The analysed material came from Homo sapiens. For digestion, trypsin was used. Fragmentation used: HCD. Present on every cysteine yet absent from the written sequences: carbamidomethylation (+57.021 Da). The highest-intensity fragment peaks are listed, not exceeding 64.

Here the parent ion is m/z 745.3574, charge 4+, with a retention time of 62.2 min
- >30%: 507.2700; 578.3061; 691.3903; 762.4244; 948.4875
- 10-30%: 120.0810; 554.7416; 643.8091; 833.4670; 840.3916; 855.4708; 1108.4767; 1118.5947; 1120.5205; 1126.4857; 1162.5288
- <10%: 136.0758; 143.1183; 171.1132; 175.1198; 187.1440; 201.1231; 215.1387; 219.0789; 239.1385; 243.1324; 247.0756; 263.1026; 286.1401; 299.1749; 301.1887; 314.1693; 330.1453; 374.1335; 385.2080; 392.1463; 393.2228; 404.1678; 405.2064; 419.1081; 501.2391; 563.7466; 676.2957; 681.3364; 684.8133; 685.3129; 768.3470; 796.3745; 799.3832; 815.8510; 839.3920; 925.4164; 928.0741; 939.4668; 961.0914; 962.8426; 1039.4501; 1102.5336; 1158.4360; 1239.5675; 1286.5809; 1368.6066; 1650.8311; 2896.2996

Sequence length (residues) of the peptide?
It contains 27 residues.

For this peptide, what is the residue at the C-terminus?
The residue is arginine (R).

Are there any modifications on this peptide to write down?
No, none to report.

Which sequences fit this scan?
1. VDVVHMDENSLEFDMVGIDAAIANAFR: 0.99

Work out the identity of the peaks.
imm F (120.0810), int. GI-CO (143.1183), int. GI (171.1132), y1 (175.1198), int. SL (201.1231), int. LE-CO (215.1387), int. MD-CO (219.0789), int. LE (243.1324), int. MD (247.0756), int. FD (263.1026), int. GID (286.1401), b3 (314.1693), int. EFD-H2O (374.1335), int. VGID (385.2080), int. EFD (392.1463), y3 (393.2228), y4 (507.2700), b10-H2O++ (554.7416), b10++ (563.7466), y5 (578.3061), b12-NH3++ (676.2957), b6 (681.3364), b12++ (684.8133), b12++ isotope (685.3129), y6 (691.3903), y7 (762.4244), b7 (796.3745), b14++ (815.8510), y8 (833.4670), b8 (925.4164), y9 (948.4875), b9 (1039.4501), b10-H2O (1108.4767), y11 (1118.5947), b10 (1126.4857), b11 (1239.5675), b12 (1368.6066)

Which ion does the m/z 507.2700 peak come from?
At m/z 507.2700 the ion is y4, which denotes the last 4 residues (NAFR), charge 1+.

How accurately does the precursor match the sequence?
A theoretical m/z of 745.3560 puts the error at +1.8 ppm.

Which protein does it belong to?
DNA-directed RNA polymerases I and III subunit RPAC1 (POLR1C, O15160), residues 51 to 77.